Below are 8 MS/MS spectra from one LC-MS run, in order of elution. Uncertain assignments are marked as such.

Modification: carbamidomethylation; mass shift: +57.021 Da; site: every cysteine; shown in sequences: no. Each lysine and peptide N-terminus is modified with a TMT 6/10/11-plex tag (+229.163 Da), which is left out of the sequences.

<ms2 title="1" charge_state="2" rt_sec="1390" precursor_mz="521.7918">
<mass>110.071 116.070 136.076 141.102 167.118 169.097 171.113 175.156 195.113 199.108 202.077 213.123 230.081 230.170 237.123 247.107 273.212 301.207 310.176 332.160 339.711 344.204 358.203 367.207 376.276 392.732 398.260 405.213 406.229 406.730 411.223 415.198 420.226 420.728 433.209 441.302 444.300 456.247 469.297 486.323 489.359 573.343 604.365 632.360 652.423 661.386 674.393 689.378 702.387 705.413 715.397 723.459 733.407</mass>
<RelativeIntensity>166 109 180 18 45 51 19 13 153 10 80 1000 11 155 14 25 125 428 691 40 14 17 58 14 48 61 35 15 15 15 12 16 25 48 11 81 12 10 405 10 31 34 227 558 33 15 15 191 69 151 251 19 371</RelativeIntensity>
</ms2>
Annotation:
m/z 116.070: y1
m/z 213.123: y2
m/z 310.176: y3
m/z 411.223: y4
m/z 301.207: b1
m/z 398.260: b2
m/z 469.297: b3
m/z 632.360: b4
m/z 733.407: b5
m/z 195.113: y2-H2O
m/z 715.397: b5-H2O
m/z 273.212: a1
m/z 441.302: a3
m/z 604.365: a4
m/z 705.413: a5
m/z 141.102: int. PA-CO
m/z 169.097: int. PA
m/z 171.113: int. TP-CO
m/z 199.108: int. TP
m/z 332.160: int. PAY
m/z 433.209: int. PAYT
m/z 136.076: immonium Y
m/z 230.170: whole tag
Proposed peptide: APAYTPPP (confidence 0.99)

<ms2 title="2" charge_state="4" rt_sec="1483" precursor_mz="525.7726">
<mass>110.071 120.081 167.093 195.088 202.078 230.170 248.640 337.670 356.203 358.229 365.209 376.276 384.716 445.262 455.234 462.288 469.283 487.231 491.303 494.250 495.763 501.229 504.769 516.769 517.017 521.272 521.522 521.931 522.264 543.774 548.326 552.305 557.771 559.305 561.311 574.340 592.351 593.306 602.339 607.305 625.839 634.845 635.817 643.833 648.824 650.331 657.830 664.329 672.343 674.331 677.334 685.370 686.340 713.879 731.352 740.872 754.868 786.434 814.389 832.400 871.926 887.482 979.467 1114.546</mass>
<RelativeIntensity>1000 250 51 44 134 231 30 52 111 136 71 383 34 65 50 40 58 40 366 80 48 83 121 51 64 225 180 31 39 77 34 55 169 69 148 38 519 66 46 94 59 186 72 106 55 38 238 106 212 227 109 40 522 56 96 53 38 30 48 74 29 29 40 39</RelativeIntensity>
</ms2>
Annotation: nothing assigned
Proposed peptide: no peptide assigned

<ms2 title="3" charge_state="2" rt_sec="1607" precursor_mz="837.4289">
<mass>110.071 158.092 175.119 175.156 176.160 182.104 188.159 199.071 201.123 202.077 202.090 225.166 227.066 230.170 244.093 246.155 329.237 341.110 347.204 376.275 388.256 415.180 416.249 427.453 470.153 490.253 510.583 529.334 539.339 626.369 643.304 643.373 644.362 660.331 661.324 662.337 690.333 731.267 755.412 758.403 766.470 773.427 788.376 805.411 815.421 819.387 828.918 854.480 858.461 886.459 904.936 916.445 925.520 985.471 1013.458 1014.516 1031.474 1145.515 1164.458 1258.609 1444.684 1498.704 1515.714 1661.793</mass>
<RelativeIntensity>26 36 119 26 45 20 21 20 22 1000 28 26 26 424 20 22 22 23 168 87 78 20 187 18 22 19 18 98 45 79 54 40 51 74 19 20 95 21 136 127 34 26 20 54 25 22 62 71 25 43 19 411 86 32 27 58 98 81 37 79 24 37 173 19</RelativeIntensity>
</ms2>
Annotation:
m/z 175.119: y1
m/z 246.155: y2
m/z 347.204: y3
m/z 660.331: y6
m/z 916.445: y9
m/z 1031.474: y10
m/z 1145.515: y11
m/z 1258.609: y12
m/z 416.249: b1
m/z 529.334: b2
m/z 643.373: b3
m/z 758.403: b4
m/z 815.421: b5
m/z 886.459: b6
m/z 1014.516: b7
m/z 158.092: y1-NH3
m/z 643.304: y6-NH3
m/z 1013.458: y10-H2O
m/z 388.256: a1
m/z 858.461: a6
m/z 828.918: prec-NH3++
m/z 244.093: int. N(deam)GA
m/z 415.180: int. PTDT
m/z 230.170: whole tag
Proposed peptide: WLNN(deam)GAQPTDTAR (confidence 0.99)

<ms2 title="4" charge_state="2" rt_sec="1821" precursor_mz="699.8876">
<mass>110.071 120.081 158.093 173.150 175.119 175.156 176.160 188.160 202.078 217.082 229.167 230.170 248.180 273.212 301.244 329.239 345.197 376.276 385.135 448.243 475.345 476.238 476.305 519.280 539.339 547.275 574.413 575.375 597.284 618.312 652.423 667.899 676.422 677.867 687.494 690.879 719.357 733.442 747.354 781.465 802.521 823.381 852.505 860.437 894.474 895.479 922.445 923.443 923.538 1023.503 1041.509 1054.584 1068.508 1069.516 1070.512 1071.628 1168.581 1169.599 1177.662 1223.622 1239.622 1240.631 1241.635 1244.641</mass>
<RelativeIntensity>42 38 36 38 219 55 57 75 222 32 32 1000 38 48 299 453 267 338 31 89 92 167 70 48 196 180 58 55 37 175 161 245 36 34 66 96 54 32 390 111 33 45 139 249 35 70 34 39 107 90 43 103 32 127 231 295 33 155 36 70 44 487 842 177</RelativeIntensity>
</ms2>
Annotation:
m/z 376.276: y1
m/z 539.339: y2
m/z 652.423: y3
m/z 781.465: y4
m/z 852.505: y5
m/z 923.538: y6
m/z 1054.584: y7
m/z 345.197: b1
m/z 476.238: b2
m/z 547.275: b3
m/z 618.312: b4
m/z 747.354: b5
m/z 860.437: b6
m/z 1023.503: b7
m/z 448.243: a2
m/z 519.280: a3
m/z 719.357: a5
m/z 690.879: prec-H2O++
m/z 230.170: whole tag
Proposed peptide: DMAAELYK (confidence 0.99)

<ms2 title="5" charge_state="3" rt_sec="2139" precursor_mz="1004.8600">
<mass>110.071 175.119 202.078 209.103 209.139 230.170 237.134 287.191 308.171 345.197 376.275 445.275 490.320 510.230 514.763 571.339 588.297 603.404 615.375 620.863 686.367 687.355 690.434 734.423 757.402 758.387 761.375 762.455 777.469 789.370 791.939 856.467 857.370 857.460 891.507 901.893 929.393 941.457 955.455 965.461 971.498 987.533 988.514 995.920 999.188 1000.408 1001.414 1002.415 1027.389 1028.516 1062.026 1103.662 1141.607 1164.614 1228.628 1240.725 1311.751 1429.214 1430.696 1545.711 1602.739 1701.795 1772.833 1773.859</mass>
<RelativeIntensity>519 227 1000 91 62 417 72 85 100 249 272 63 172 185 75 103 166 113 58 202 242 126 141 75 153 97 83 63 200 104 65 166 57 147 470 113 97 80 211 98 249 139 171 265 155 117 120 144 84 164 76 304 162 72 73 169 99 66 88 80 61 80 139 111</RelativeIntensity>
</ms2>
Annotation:
m/z 376.275: y1
m/z 490.320: y2
m/z 603.404: y3
m/z 690.434: y4
m/z 777.469: y5
m/z 891.507: y6
m/z 1103.662: y8
m/z 1240.725: y9
m/z 620.863: y9++
m/z 1311.751: y10
m/z 734.423: y12++
m/z 791.939: y13++
m/z 571.339: b3
m/z 686.367: b4
m/z 757.402: b5
m/z 856.467: b6
m/z 971.498: b7
m/z 1028.516: b8
m/z 1141.607: b9
m/z 1228.628: b10
m/z 1430.696: b12
m/z 1545.711: b13
m/z 1602.739: b14
m/z 1701.795: b15
m/z 1772.833: b16
m/z 955.455: b17++
m/z 999.188: prec-NH3+++
m/z 209.103: int. AH
m/z 209.139: int. HV-CO
m/z 237.134: int. HV
m/z 308.171: int. VAH
m/z 110.071: immonium H
m/z 230.170: whole tag
Proposed peptide: NQVDAVN(deam)GLSSDDGVAHVLNSSLNK (confidence 0.90)

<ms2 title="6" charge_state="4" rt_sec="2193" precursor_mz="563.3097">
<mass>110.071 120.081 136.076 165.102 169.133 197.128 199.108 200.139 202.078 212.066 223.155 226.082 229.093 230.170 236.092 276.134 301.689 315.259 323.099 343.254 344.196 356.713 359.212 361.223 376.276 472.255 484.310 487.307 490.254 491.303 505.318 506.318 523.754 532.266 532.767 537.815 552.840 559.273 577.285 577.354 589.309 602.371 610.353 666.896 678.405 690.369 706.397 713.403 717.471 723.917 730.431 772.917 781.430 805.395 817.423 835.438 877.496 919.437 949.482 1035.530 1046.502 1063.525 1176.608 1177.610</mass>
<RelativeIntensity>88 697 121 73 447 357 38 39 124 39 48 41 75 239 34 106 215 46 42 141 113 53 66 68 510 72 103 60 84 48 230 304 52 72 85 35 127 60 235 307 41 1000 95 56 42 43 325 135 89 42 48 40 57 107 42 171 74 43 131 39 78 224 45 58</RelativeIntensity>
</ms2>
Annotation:
m/z 376.276: y1
m/z 505.318: y2
m/z 602.371: y3
m/z 301.689: y3++
m/z 730.431: y4
m/z 877.496: y5
m/z 343.254: b1
m/z 506.318: b2
m/z 577.354: b3
m/z 706.397: b4
m/z 835.438: b5
m/z 949.482: b6
m/z 1063.525: b7
m/z 1176.608: b8
m/z 487.307: y2-H2O
m/z 713.403: y4-NH3
m/z 356.713: y4-H2O++
m/z 817.423: b5-H2O
m/z 1046.502: b7-NH3
m/z 315.259: a1
m/z 678.405: a4
m/z 1035.530: a7
m/z 169.133: int. PV-CO
m/z 197.128: int. PV
m/z 229.093: int. NN
m/z 276.134: int. FQ
m/z 344.196: int. PVF
m/z 472.255: int. PVFQ
m/z 120.081: immonium F
m/z 136.076: immonium Y
m/z 230.170: whole tag
m/z 1177.610: b8 isotope
Proposed peptide: IYAEENNIPVFQPEK picked at isotope +1 (confidence 0.99)

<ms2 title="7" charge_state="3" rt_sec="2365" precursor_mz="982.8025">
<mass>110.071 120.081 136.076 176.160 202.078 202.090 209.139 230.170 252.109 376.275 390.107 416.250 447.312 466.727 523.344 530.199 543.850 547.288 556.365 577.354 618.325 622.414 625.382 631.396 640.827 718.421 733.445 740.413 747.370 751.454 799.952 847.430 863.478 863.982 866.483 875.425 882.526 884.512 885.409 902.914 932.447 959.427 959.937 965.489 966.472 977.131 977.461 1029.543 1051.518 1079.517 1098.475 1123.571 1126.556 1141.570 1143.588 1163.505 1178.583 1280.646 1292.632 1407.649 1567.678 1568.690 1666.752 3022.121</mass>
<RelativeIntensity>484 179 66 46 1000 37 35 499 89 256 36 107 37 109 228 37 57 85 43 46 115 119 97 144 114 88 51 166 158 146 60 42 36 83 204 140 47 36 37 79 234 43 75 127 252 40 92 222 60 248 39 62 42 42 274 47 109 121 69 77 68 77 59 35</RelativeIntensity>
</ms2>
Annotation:
m/z 376.275: y1
m/z 523.344: y2
m/z 622.414: y3
m/z 751.454: y4
m/z 866.483: y5
m/z 1029.543: y6
m/z 1143.588: y7
m/z 1280.646: y8
m/z 640.827: y8++
m/z 416.250: b1
m/z 547.288: b2
m/z 618.325: b3
m/z 747.370: b4
m/z 875.425: b5
m/z 932.447: b6
m/z 1079.517: b7
m/z 1178.583: b8
m/z 1292.632: b9
m/z 1407.649: b10
m/z 1567.678: b11
m/z 1666.752: b12
m/z 959.427: b14++
m/z 1098.475: b16++
m/z 733.445: y4-H2O
m/z 1126.556: y7-NH3
m/z 847.430: a5
m/z 1051.518: a7
m/z 977.131: prec-NH3+++
m/z 252.109: int. HN
m/z 390.107: int. NN(deam)C
m/z 530.199: int. HNYD
m/z 110.071: immonium H
m/z 120.081: immonium F
m/z 136.076: immonium Y
m/z 230.170: whole tag
m/z 959.937: b14++ isotope
m/z 977.461: prec-NH3+++ isotope
m/z 1568.690: b11 isotope
Proposed peptide: WMAEQGFVNN(deam)CVHNYDEVFK (confidence 0.90); else WMAEQGFVN(deam)NCVHNYDEVFK (confidence 0.05)

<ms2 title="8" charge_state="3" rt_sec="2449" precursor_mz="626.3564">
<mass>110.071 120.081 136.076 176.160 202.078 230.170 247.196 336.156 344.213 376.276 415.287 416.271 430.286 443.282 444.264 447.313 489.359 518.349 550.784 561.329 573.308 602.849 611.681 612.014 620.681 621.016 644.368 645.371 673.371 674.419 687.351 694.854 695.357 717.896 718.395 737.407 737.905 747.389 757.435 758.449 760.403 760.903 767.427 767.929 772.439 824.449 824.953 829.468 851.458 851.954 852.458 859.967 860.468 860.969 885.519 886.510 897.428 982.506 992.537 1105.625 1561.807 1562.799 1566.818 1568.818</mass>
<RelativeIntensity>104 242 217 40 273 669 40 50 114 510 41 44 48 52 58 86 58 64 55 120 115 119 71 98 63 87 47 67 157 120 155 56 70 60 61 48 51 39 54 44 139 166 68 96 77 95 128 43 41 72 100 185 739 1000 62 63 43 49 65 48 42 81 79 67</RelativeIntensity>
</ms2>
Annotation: nothing assigned
Proposed peptide: unknown

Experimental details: Organism(s): Chryseobacterium sp. P567. The protease here was trypsin. Note that the data were acquired on Orbitrap Exploris 480 with HCD fragmentation.